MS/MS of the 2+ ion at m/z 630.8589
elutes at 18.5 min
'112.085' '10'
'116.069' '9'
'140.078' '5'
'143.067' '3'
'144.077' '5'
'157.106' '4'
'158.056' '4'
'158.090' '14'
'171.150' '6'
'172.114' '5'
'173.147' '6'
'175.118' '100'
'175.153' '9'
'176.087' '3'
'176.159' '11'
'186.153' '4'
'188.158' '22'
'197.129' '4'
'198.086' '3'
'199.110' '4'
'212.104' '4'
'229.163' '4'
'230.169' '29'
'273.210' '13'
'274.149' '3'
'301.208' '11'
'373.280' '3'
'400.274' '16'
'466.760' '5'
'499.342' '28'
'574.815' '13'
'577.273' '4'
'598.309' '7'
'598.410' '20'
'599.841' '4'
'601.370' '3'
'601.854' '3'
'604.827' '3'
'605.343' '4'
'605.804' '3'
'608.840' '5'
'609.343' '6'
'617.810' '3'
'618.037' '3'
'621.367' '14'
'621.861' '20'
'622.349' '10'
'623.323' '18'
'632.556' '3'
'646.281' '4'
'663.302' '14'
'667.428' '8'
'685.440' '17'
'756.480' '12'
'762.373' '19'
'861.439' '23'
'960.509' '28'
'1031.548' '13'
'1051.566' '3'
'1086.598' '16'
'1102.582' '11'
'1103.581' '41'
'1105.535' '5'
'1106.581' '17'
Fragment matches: 175.118 (y1 +R), 663.302 (y6), 762.373 (y7 +V), 861.439 (y8 +V), 960.509 (y9 +V), 301.208 (b1 +[+229.1629]-A), 400.274 (b2 +V), 499.342 (b3 +V), 598.410 (b4 +V), 685.440 (b5 +S), 756.480 (b6 +A), 1086.598 (b9 +TND), 157.106 (y1-H2O), 158.090 (y1-NH3), 646.281 (y6-NH3), 667.428 (b5-H2O), 273.210 (a1), 622.349 (precursor-NH3 2+), 112.085 (immonium R-NH3), 230.169 (tag ion)
Proposed peptides:
#1 [+229.1629]-AVVVSATNDR, probability 99%
Theoretical neutral mass: 1259.7037 Da | Intensity explained: 55% | Backbone bonds with an ion: 7 of 9 | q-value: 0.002 | Precursor neutral mass: 1259.703 Da | Order taken from the database: T7-D9

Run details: Peptides were produced with trypsin as the protease.